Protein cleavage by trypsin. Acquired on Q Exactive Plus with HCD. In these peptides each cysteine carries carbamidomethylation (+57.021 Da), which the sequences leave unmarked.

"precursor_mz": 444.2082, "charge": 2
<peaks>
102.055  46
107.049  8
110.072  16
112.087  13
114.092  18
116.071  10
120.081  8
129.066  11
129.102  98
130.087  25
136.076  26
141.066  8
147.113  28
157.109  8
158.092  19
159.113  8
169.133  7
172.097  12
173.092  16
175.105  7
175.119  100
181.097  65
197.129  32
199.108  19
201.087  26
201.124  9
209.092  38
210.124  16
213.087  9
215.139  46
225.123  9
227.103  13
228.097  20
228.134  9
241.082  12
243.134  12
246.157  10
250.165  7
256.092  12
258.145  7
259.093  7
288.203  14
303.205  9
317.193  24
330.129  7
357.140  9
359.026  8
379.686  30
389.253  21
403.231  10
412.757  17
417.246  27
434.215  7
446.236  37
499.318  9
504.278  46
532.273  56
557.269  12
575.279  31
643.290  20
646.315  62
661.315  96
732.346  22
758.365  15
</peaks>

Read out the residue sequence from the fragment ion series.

The precursor is at m/z 444.2082, its charge is 2+, and its neutral mass is 886.402 Da.

We read the y series from the C-terminus, starting from water plus a proton (19.018):
y1 175.119: +156.101 = R
y3 403.231: +228.112 = maybe D + L/I, or E + V, or M + P; order not shown
y4 532.273: +129.042 = E
y5 661.315: +129.042 = E
y6 758.365: +97.050 = P
The gap from the last y ion to the whole peptide (MH+) is 129.04, which corresponds to E

Result: EPEE<gap 228.112>R, incomplete where a mass is shown.

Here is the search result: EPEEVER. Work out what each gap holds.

228.112 = VE (calculated 228.111)
Its calculated mass is 886.403 Da, and the precursor gives 886.402.

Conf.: 85%
Next best: PEEEDLR (15%)
Peak annotations under the best match: 175.119 y(1), 403.231 y(3), 532.273 y(4), 661.315 y(5), 758.365 y(6), 379.686 y(6)^2+, 227.103 b(2), 157.109 y(1)-18, 158.092 y(1)-17, 209.092 b(2)-18, 102.055 a(1), 199.108 a(2), 112.087 immonium R-17